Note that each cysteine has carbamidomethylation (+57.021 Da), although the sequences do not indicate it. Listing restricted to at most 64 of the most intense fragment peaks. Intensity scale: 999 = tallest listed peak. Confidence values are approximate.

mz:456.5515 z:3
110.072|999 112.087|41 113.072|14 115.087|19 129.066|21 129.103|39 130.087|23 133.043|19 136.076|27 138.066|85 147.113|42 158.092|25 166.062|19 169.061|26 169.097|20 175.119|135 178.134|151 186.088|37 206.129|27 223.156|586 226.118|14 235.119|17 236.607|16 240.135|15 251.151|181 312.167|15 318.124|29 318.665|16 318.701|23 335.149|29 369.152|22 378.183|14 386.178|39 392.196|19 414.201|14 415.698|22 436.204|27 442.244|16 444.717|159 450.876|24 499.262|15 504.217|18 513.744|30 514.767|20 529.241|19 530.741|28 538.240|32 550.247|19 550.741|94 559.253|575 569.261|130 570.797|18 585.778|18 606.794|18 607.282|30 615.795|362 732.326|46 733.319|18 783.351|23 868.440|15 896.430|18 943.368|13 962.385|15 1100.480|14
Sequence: HIGGDRYPHCR
Match probability: 0.99
Elemental formula: C57H86N22O16S; Calculated mass: 1366.6313 Da; Error: +1.0 ppm; Matched intensity: 80%; Cleavages seen: 9 of 10; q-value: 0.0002; Organism: Salmo salar; Order not shown by the fragments: G4-D5
Marked peaks:
110.072  H immonium
112.087  R-NH3 immonium
133.043  C(cam) immonium
136.076  Y immonium
158.092  y1-NH3
175.119  y1
223.156  a2
235.119  PH internal
236.607  y3++
251.151  b2
318.124  y2-NH3
318.665  b6++
335.149  y2
386.178  GGDR internal
436.204  y6-NH3++
444.717  y6++
450.876  p-NH3+++
530.741  y8++
550.247  y9-H2O++
550.741  y9-NH3++
559.253  y9++
569.261  y4
606.794  y10-H2O++
607.282  y10-NH3++
615.795  y10++
732.326  y5
868.440  a8
896.430  b8
1100.480  y9-NH3

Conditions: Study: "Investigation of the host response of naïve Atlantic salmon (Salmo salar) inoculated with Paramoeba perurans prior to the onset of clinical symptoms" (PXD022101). The sample was obtained from Salmo salar. Proteolytic enzyme: trypsin. Acquired on Q Exactive with HCD.